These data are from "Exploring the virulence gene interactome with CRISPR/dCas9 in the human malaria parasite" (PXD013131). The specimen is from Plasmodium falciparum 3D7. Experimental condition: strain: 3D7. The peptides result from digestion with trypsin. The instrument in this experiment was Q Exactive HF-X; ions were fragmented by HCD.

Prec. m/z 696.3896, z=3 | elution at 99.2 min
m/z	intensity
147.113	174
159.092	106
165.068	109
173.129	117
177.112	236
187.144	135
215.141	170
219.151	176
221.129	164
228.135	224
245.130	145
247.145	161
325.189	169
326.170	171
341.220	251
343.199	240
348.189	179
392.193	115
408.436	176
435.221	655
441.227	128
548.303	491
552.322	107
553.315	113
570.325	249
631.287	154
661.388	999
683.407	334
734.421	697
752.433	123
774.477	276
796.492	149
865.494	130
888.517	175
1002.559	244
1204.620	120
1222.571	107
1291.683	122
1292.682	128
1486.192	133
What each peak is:
y(1)+	147.113
a(2)+	187.144
b(2)+	215.141
internal IN	228.135
b(3)-H2O+	325.189
b(3)-NH3+	326.170
internal INL	341.220
b(3)+	343.199
y(3)+	348.189
y(4)+	435.221
y(5)+	548.303
b(5)-H2O+	552.322
b(5)+	570.325
y(6)+	661.388
b(6)+	683.407
y(7)+	774.477
b(7)+	796.492
y(8)+	888.517
y(9)+	1002.559
y(11)+	1204.620
y(12)+	1291.683
y(12)+ 13C	1292.682
Possible peptides:
  LTQINLISAMNNILLSSNK (99%)
Formula: C90H159N25O29S
Theoretical neutral mass: 2086.1456 Da
Error: +0.6 ppm
Matched intensity: 65%
Cleavages seen: 14 of 18
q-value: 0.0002
From protein: Glideosome-associated connector (PF3D7_1361800, A0A5K1K8J3)
Species: Plasmodium falciparum
Precursor neutral mass: 2086.147 Da
Residues whose order the peaks leave open: L1-T2, I4-N5, A9-M10, S17-N18